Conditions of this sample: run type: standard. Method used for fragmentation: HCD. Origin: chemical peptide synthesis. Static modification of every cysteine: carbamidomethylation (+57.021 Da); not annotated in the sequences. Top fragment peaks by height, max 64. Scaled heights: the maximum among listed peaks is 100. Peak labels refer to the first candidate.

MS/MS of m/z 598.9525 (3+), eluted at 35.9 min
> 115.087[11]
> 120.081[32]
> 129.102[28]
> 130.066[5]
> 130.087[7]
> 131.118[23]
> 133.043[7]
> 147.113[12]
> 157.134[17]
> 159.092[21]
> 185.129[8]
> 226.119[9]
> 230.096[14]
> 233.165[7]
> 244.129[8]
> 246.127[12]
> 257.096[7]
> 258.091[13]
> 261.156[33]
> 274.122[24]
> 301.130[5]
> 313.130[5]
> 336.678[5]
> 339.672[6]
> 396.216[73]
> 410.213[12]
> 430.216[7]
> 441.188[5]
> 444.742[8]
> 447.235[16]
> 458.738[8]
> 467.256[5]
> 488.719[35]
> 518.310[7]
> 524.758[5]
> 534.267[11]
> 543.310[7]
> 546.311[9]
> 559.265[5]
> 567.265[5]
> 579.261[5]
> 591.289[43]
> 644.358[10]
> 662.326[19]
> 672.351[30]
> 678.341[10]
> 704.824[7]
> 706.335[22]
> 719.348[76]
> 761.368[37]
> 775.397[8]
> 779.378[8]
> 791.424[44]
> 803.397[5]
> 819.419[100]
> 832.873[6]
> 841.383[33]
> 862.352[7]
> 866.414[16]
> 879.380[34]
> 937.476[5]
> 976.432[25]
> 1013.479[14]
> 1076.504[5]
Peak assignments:
120.081 → imm F
129.102 → y1-H2O
130.087 → y1-NH3
133.043 → imm C(cam)
147.113 → y1
159.092 → imm W
230.096 → int(PC-CO)
244.129 → y2-NH3
246.127 → a2
258.091 → int(PC)
261.156 → y2
274.122 → b2
301.130 → int(WN)
336.678 → b5(2+)
410.213 → b6(2+)
447.235 → y3
458.738 → b7(2+)
488.719 → y9(2+)
534.267 → y4
543.310 → b4
559.265 → int(CLRE)
567.265 → b9(2+)
591.289 → y5
644.358 → a5
662.326 → y6
672.351 → b5
704.824 → y12(2+)
719.348 → y7
761.368 → y13(2+)
791.424 → a6
819.419 → b6
832.873 → y14-NH3(2+)
841.383 → y14(2+)
862.352 → y8-NH3
879.380 → y8
976.432 → y9
1076.504 → b8
Proposed peptide: LCLREFPCGAGSWNK - 99%
Modified residues: only the fixed ones
Molecular formula: C78H119N23O22S2
Measured neutral mass: 1793.836 Da
Order taken from the database: none